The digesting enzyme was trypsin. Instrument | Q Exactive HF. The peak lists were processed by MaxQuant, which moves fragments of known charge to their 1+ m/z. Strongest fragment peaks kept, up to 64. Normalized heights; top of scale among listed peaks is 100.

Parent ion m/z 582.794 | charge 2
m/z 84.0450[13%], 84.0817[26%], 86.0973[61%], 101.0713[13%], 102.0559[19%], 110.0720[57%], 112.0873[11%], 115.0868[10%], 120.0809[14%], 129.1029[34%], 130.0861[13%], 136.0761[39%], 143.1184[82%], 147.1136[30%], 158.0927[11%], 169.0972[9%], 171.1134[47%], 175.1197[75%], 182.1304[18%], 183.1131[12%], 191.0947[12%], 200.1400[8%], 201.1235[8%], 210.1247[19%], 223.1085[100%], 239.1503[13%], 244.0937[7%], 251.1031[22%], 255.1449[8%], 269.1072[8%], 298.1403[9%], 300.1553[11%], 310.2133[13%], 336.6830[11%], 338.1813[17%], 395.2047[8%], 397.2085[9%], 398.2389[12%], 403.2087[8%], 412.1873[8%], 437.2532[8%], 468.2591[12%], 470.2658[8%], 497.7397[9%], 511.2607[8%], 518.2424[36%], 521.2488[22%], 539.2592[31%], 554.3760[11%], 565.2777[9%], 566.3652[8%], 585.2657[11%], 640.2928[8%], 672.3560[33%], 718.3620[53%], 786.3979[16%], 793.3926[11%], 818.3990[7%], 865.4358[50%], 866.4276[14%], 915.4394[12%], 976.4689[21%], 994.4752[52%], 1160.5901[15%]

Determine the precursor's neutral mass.
(m/z − 1.00728) × 2 = 1163.573 Da.

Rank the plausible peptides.
AVEFGSHVYR [99%]

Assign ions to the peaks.
84.0450 Imm-E-H2O, 102.0559 Imm-E, 110.0720 Imm-H, 112.0873 Imm-R-NH3, 120.0809 Imm-F, 136.0761 Imm-Y, 143.1184 a2, 158.0927 y1-NH3, 171.1134 b2, 175.1197 y1, 300.1553 b3, 338.1813 y2, 437.2532 y3, 497.7397 y8^2+, 718.3620 y6, 865.4358 y7, 976.4689 y8-H2O, 994.4752 y8

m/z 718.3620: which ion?
The identity of the m/z 718.3620 peak is y6: the last 6 residues (GSHVYR), charge 1+.

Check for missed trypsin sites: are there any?
There are none.

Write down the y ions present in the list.
y1, y2, y3, y6, y7 and y8.

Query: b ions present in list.
b2 and b3.